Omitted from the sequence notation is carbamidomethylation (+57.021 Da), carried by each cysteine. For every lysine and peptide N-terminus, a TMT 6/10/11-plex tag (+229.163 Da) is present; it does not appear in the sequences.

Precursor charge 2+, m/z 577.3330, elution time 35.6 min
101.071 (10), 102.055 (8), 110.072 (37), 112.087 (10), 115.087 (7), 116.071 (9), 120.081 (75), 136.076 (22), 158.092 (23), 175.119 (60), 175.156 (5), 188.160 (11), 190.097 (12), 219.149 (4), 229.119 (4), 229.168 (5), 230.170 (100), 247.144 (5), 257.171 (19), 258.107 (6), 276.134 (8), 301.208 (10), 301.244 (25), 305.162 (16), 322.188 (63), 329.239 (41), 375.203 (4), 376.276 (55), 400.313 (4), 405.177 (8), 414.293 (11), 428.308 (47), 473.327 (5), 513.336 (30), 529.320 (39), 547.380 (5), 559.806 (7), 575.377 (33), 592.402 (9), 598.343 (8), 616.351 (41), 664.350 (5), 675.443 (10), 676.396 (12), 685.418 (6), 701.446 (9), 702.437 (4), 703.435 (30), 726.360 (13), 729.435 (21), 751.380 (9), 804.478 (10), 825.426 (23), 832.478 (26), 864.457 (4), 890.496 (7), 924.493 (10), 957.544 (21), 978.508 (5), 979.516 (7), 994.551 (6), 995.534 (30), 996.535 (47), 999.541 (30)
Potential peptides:
1. VVFQEFR	firm
Elemental formula: C52[13C]4H85N12[15N]O13 | Theoretical neutral mass: 1152.6494 Da | Precursor error: +1.7 ppm | Taxon: Homo sapiens | Order not fixed by the main ion series: none
Annotated peaks:
101.071 10 imm(Q)
102.055 8 imm(E)
110.072 37 ?
112.087 10 imm(R-NH3)
115.087 7 ?
116.071 9 ?
120.081 75 imm(F)
136.076 22 ?
158.092 23 y1-NH3
175.119 60 y1
175.156 5 ?
188.160 11 ?
190.097 12 ?
219.149 4 ?
229.119 4 ?
229.168 5 ?
230.170 100 whole tag
247.144 5 ?
257.171 19 ?
258.107 6 ?
276.134 8 ?
301.208 10 ?
301.244 25 a1
305.162 16 y2-NH3
322.188 63 y2
329.239 41 b1
375.203 4 int. VFQ
376.276 55 ?
400.313 4 a2
405.177 8 int. FQE
414.293 11 ?
428.308 47 b2
473.327 5 ?
513.336 30 ?
529.320 39 ?
547.380 5 a3
559.806 7 ?
575.377 33 b3
592.402 9 ?
598.343 8 ?
616.351 41 ?
664.350 5 ?
675.443 10 a4
676.396 12 ?
685.418 6 b4-H2O
701.446 9 ?
702.437 4 ?
703.435 30 b4
726.360 13 y5
729.435 21 ?
751.380 9 ?
804.478 10 a5
825.426 23 y6
832.478 26 b5
864.457 4 ?
890.496 7 ?
924.493 10 ?
957.544 21 ?
978.508 5 ?
979.516 7 ?
994.551 6 ?
995.534 30 ?
996.535 47 ?
999.541 30 ?

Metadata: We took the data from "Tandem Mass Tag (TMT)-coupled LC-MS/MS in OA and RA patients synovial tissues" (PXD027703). organism=Homo sapiens. Sample details: run type: fraction series; material: synovial tissue; mixed groups: rheumatoid arthritis pools and osteoarthritis pools; extract: high pH reversed-phase peptide fraction. The proteins had been digested by trypsin. Which instrument and fragmentation? Q Exactive and HCD.